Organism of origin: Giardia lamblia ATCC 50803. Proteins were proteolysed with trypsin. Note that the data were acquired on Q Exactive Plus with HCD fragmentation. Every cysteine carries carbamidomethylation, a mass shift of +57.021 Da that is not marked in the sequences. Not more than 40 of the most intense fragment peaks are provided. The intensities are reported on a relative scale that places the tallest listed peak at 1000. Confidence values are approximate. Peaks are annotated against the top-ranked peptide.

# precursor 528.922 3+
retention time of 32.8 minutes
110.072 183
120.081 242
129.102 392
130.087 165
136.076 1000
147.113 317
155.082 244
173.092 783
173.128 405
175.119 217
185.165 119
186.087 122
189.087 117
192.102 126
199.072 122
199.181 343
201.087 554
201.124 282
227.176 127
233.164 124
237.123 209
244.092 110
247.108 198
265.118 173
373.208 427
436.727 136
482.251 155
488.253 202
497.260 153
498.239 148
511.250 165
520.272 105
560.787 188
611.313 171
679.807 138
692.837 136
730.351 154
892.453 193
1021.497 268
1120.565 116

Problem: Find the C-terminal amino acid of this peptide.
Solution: The residue is lysine (K).

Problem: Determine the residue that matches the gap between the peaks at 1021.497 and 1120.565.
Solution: The gap amounts to 99.068; the matching residue is valine (V) at residue mass 99.068.

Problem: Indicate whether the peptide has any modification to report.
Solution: No modification to report.

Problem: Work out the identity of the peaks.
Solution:
129.10: y1-H2O
130.09: y1-NH3
136.08: imm Y
147.11: y1
173.09: a2
173.13: int TV-CO
201.09: b2
201.12: int TV
237.12: int YT-CO
244.09: int EN
247.11: int YT-H2O
265.12: int YT
373.21: y3
511.25: y8++
560.79: y9++
611.31: y10++
692.84: y11++
892.45: y7
1021.50: y8
1120.57: y9

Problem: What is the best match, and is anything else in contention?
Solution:
#1 AEYTVENNYKPEK - very strong

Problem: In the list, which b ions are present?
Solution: b2.

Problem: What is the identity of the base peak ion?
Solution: The signal at m/z 136.076 corresponds to imm Y, namely the immonium ion of tyrosine.

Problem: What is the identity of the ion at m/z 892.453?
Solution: The ion y7 gives the peak at m/z 892.453; it corresponds to the last 7 residues (NNYKPEK), charge 1+.